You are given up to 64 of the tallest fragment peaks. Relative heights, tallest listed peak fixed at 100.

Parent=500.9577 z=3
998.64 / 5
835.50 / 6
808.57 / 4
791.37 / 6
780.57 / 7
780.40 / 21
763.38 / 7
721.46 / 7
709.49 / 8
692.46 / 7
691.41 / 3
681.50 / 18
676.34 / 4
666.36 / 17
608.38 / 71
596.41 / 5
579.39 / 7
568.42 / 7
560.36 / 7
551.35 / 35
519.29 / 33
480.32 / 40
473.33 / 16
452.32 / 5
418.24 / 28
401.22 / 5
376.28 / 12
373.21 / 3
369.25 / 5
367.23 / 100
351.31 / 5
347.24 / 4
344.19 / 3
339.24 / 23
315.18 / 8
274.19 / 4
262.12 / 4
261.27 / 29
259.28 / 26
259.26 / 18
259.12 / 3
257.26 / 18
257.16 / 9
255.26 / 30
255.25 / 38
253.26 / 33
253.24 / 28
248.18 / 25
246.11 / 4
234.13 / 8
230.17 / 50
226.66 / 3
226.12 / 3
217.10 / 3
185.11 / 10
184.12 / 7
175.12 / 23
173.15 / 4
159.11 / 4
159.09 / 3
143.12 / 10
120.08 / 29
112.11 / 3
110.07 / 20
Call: [+229.1629]-HLAGINFTGSVR
Estimated probability: 99%
Lower-ranked matches: none found
PTMs: a TMT 6/10/11-plex tag on the N-terminus
Bonds covered: 10 of 11
From protein: Multifunctional fusion protein (MGAL_10B087432, A0A8B6HF71)
Residues: 286-297
Organism: Mytilus galloprovincialis
Matched peaks:
ion	m/z
H immonium	110.07
F immonium	120.08
y1	175.12
b1²⁺	184.12
tag ion	230.17
int(NF-CO)	234.13
int(TGS)	246.11
y2-NH3	257.16
int(NF)	262.12
y2	274.19
a1	339.24
y3-NH3	344.19
b1	367.23
y4-NH3	401.22
y4	418.24
a2	452.32
b2	480.32
y5	519.29
b3	551.35
b4	608.38
y6	666.36
b5	721.46
y7-NH3	763.38
y7	780.40
b6	835.50
Probable second peptide in the scan: [+229.1629]-RPLIVMSPK[+229.1629]/3 at m/z 500.33, with y1 376.28, y2 473.33, y3 560.36, b3 596.41, y4 691.41, b4 709.49, b5 808.57

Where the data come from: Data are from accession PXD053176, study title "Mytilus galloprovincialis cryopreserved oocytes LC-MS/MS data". Taxonomy: Mytilus galloprovincialis. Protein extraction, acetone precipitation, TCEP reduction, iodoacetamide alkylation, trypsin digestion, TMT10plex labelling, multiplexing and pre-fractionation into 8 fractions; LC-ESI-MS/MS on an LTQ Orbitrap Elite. Sample conditions: material: oocytes; multiplexed conditions: seawater control, DMSO 1.5 M, ethylene glycol 1.5 M, each cryoprotectant with flash freezing or monitored slow freezing; fraction: 8. The peptides come from proteins digested with trypsin. MS/MS acquired on LTQ Orbitrap Elite.